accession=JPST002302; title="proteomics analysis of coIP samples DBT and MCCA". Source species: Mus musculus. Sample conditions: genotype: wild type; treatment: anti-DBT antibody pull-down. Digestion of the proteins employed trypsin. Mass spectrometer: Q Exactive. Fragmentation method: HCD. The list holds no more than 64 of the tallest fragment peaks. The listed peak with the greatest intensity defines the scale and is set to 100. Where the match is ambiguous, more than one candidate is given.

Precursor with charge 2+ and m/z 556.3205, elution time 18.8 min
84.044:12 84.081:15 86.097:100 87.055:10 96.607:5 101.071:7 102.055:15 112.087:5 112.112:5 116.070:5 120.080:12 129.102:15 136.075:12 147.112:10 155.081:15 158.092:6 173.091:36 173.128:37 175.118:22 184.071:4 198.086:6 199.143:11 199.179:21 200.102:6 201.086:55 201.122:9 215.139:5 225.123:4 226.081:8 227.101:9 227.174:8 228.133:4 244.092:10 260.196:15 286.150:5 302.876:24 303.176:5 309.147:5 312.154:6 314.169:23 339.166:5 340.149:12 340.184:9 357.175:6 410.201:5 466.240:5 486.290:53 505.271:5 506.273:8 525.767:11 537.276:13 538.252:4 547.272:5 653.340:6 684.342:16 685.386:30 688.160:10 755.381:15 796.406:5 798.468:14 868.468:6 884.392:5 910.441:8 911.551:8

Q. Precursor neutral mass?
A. Take the m/z, subtract 1.00728, multiply what remains by 2, and you get 1110.626 Da.

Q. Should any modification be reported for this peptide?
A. No, there is none to report.

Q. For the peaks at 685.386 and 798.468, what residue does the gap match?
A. The gap equals 113.082 and corresponds to leucine or isoleucine (L/I), which has a residue mass of 113.084.

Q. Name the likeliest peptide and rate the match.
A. AELIAQPELK [confident]

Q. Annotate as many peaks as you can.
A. 86.097 [immonium L/I], 201.086 [b2], 486.290 [y4], 173.091 [a2], 685.386 [y6], 314.169 [b3], 199.179 [LI-CO internal], 84.081 [immonium K-NH3], 260.196 [y2], 102.055 [immonium E], 129.102 [y1-H2O], 798.468 [y7], 84.044 [immonium E-H2O], 147.112 [y1], 340.184 [PEL internal], 227.101 [PE internal], 911.551 [y8], 227.174 [LI internal], 101.071 [immonium Q], 200.102 [AQ internal]